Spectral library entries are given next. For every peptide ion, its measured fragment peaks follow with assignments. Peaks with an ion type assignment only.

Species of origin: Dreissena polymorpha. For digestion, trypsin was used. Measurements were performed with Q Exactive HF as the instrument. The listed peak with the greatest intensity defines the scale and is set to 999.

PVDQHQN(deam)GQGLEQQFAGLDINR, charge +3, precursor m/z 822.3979
{171.113, 176} internal GL|{175.119, 419} y_1
{197.129, 199} b_2|{257.123, 82} internal QQ
{286.140, 66} internal GLD|{289.160, 69} y_2
{300.155, 168} internal GLE|{312.155, 206} b_3
{402.246, 510} y_3|{503.222, 78} b_9++
{517.271, 303} y_4|{523.225, 185} b_10-NH3++
{531.736, 317} b_10++|{577.274, 251} b_5
{630.350, 67} y_5|{687.378, 983} y_6
{705.331, 89} b_6|{758.417, 999} y_7
{780.856, 63} b_14++|{820.359, 181} b_7
{905.488, 996} y_8|{1005.447, 227} b_9
{1016.528, 296} y_9-NH3|{1033.538, 347} y_9
{1045.427, 64} b_10-NH3|{1062.460, 284} b_10
{1144.576, 163} y_10-NH3|{1161.599, 260} y_10
{1175.543, 217} b_11|{1290.643, 164} y_11
{1304.589, 250} b_12
Reliability: high, 99%